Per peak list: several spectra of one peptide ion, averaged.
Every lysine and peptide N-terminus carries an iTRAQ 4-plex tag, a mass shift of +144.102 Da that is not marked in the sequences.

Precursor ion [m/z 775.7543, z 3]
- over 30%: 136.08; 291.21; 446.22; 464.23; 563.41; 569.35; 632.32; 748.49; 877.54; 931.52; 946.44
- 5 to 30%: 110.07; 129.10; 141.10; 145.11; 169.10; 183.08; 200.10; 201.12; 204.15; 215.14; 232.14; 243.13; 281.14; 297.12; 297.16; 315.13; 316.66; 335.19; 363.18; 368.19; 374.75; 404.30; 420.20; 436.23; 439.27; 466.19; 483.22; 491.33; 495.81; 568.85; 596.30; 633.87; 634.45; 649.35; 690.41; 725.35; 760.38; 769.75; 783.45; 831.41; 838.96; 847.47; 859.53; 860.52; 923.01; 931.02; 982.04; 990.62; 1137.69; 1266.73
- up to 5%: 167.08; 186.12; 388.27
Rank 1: SMTPAQADLEFLENAKK (99%)
Modified residues: only the fixed ones | Elemental formula: C94[13C]9H169N24[15N]3O31S | Monoisotopic mass: 2324.2412 Da
Labelled peaks:
* 291.21 = y1
* 563.41 = y2
* 634.45 = y3
* 748.49 = y4
* 374.75 = y4^2+
* 877.54 = y5
* 439.27 = y5^2+
* 990.62 = y6
* 495.81 = y6^2+
* 1137.69 = y7
* 569.35 = y7^2+
* 1266.73 = y8
* 633.87 = y8^2+
* 690.41 = y9^2+
* 783.45 = y11^2+
* 847.47 = y12^2+
* 931.52 = y14^2+
* 982.04 = y15^2+
* 232.14 = b1
* 363.18 = b2
* 464.23 = b3
* 632.32 = b5
* 760.38 = b6
* 831.41 = b7
* 946.44 = b8
* 859.53 = y5-H2O
* 838.96 = y12-NH3^2+
* 923.01 = y14-NH3^2+
* 446.22 = b3-H2O
* 204.15 = a1
* 335.19 = a2
* 436.23 = a3
* 769.75 = precursor-H2O^3+
* 141.10 = internal PA-CO
* 169.10 = internal PA
* 200.10 = internal AQ
* 215.14 = internal LE-CO
* 243.13 = internal LE
* 297.16 = internal PAQ
* 315.13 = internal QAD
* 368.19 = internal PAQA
* 483.22 = internal PAQAD
* 596.30 = internal PAQADL
* 145.11 = whole tag
* 860.52 = y5-H2O isotope

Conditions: The specimen is from Plasmodium falciparum. Precursors were fragmented using HCD.